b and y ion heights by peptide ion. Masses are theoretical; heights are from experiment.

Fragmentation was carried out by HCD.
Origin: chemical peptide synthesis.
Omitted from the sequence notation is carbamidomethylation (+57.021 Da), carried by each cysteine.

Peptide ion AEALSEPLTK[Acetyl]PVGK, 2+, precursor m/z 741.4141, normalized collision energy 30
* 147.113		120 [y1]
* 201.087		180 [b2]
* 204.134		110 [y2]
* 272.124		490 [b3]
* 385.208		110 [b4]
* 400.255		310 [y4]
* 441.276		120 [y8++]
* 472.240		30 [b5]
* 570.361		80 [y5]
* 601.283		90 [b6]
* 641.374		30 [y12++]
* 671.409		40 [y6]
* 784.493		30 [y7]
* 811.420		280 [b8]
* 881.545		999 [y8]
* 1010.588		190 [y9]
* 1082.573		40 [b10]
* 1097.620		549 [y10]
* 1281.741		30 [y12]

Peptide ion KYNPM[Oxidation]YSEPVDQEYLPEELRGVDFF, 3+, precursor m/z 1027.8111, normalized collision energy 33
* 136.074		250 [imm. Y]
* 166.086		110 [y1]
* 292.166		50 [b2]
* 313.155		150 [y2]
* 406.208		170 [b3]
* 563.747		60 [b9++]
* 604.801		240 [y10++]
* 613.282		20 [b10++]
* 650.297		60 [b5]
* 661.343		30 [y11++]
* 734.824		60 [b12++]
* 740.373		90 [y6]
* 799.346		160 [b13++]
* 813.360		90 [b6]
* 853.457		150 [y7]
* 880.877		20 [b14++]
* 900.392		40 [b7]
* 937.419		20 [b15++]
* 982.499		90 [y8]
* 1029.435		280 [b8]
* 1111.542		80 [y9]
* 1208.595		999 [y10]
* 1225.556		110 [b10]
* 1321.679		100 [y11]
* 1340.583		40 [b11]
* 1484.742		50 [y12]

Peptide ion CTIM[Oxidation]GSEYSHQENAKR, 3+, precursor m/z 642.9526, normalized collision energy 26
* 175.119		74 [y1]
* 262.086		296 [b2]
* 375.170		148 [b3]
* 441.731		74 [y7++]
* 485.247		74 [y8++]
* 522.205		111 [b4]
* 566.778		111 [y9++]
* 617.337		74 [y5]
* 631.300		148 [y10++]
* 674.816		111 [y11++]
* 703.326		814 [y12++]
* 776.844		999 [y13++]
* 833.386		888 [y14++]
* 883.910		148 [y15++]

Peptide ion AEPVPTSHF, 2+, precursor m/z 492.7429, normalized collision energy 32
* 166.086		30 [y1]
* 201.087		140 [b2]
* 294.642		110 [y5++]
* 298.140		30 [b3]
* 303.145		100 [y2]
* 390.177		80 [y3]
* 392.703		50 [y7++]
* 491.225		30 [y4]
* 588.278		999 [y5]
* 687.346		50 [y6]
* 784.399		160 [y7]

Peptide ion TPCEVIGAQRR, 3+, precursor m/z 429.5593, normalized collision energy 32
* 175.119		60 [y1]
* 199.108		30 [b2]
* 294.172		40 [y5++]
* 350.714		60 [y6++]
* 400.248		170 [y7++]
* 464.770		320 [y8++]
* 544.785		999 [y9++]
* 587.337		30 [y5]
* 593.311		290 [y10++]
* 700.421		20 [y6]

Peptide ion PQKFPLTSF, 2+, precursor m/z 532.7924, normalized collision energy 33
* 166.086		989 [y1]
* 226.119		470 [b2]
* 253.118		999 [y2]
* 299.671		40 [b5++]
* 354.166		120 [y3]
* 354.214		230 [b3]
* 356.213		120 [b6++]
* 406.737		140 [b7++]
* 450.253		200 [b8++]
* 484.266		50 [y8++]
* 501.282		490 [b4]
* 564.303		390 [y5]
* 598.335		40 [b5]
* 711.419		200 [b6]
* 812.466		160 [b7]
* 839.466		200 [y7]
* 899.499		80 [b8]
* 967.525		110 [y8]

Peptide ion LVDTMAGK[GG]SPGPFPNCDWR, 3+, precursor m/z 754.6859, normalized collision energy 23
* 175.119		50 [y1]
* 213.160		310 [b2]
* 328.187		140 [b3]
* 361.198		150 [y2]
* 424.179		120 [y6++]
* 429.234		130 [b4]
* 546.240		90 [y8++]
* 560.275		100 [b5]
* 623.277		380 [y10++]
* 631.312		120 [b6]
* 666.793		260 [y11++]
* 688.333		40 [b7]
* 708.353		50 [b13++]
* 750.299		30 [y5]
* 787.862		120 [y12++]
* 816.373		559 [y13++]
* 847.352		360 [y6]
* 851.891		819 [y14++]
* 917.412		370 [y15++]
* 930.471		120 [b8]
* 967.935		240 [y16++]
* 1017.503		100 [b9]
* 1025.449		999 [y17++]
* 1074.983		70 [y18++]
* 1091.473		70 [y8]
* 1148.494		40 [y9]
* 1171.578		50 [b11]
* 1245.547		260 [y10]
* 1332.579		120 [y11]

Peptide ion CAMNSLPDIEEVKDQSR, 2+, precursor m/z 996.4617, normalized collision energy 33
* 175.119		20 [y1]
* 232.075		210 [b2]
* 262.151		20 [y2]
* 363.116		180 [b3]
* 390.210		180 [y3]
* 477.158		50 [b4]
* 505.237		70 [y4]
* 564.190		90 [b5]
* 633.331		70 [y5]
* 658.328		110 [y11++]
* 677.275		30 [b6]
* 714.870		20 [y12++]
* 732.400		60 [y6]
* 815.408		20 [y14++]
* 861.442		70 [y7]
* 880.928		30 [y15++]
* 990.485		90 [y8]
* 1103.569		120 [y9]
* 1218.596		40 [y10]
* 1315.649		999 [y11]
* 1428.733		80 [y12]
* 1515.765		60 [y13]
* 1629.808		40 [y14]
* 1760.848		10 [y15]

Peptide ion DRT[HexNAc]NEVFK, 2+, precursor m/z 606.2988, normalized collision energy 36
* 147.113		819 [y1]
* 272.135		70 [b2]
* 294.181		999 [y2]
* 393.250		130 [y3]
* 548.785		130 [y7++]
* 636.335		20 [y5]
* 819.348		959 [b5]
* 918.416		649 [b6]
* 1065.485		280 [b7]

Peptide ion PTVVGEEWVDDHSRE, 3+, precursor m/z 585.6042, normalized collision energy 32
* 199.108		559 [b2]
* 264.630		70 [y4++]
* 298.176		310 [b3]
* 304.162		50 [y2]
* 322.143		90 [y5++]
* 379.657		150 [y6++]
* 391.194		270 [y3]
* 397.245		120 [b4]
* 429.191		140 [y7++]
* 522.231		220 [y8++]
* 528.253		529 [y4]
* 583.309		60 [b6]
* 586.752		220 [y9++]
* 643.279		350 [y5]
* 651.273		100 [y10++]
* 679.784		619 [y11++]
* 712.351		230 [b7]
* 729.318		719 [y12++]
* 758.306		999 [y6]
* 778.852		240 [y13++]
* 829.376		260 [y14++]
* 857.375		599 [y7]
* 898.430		70 [b8]
* 1043.454		450 [y8]
* 1172.497		230 [y9]
* 1358.561		340 [y11]
* 1457.629		70 [y12]

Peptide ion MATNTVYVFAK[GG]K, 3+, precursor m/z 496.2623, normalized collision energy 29
* 147.113		60 [y1]
* 203.085		70 [b2]
* 304.133		30 [b3]
* 304.182		70 [y4++]
* 353.716		20 [y5++]
* 389.251		250 [y2]
* 418.175		40 [b4]
* 435.248		20 [y6++]
* 460.288		390 [y3]
* 519.223		260 [b5]
* 607.356		999 [y4]
* 618.292		130 [b6]
* 706.425		400 [y5]
* 781.355		50 [b7]
* 869.488		559 [y6]
* 880.423		20 [b8]
* 968.556		30 [y7]
* 1069.604		20 [y8]

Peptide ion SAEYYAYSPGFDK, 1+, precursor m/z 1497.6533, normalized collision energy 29
* 262.140		30 [y2]
* 288.119		50 [b3]
* 409.208		30 [y3]
* 451.182		60 [b4]
* 466.230		40 [y4]
* 563.282		999 [y5]
* 614.246		50 [b5]
* 650.314		490 [y6]
* 685.283		110 [b6]
* 813.378		180 [y7]
* 848.346		40 [b7]
* 884.415		130 [y8]
* 935.378		50 [b8]
* 1047.478		70 [y9]
* 1210.542		50 [y10]
* 1236.521		10 [b11]
* 1339.584		10 [y11]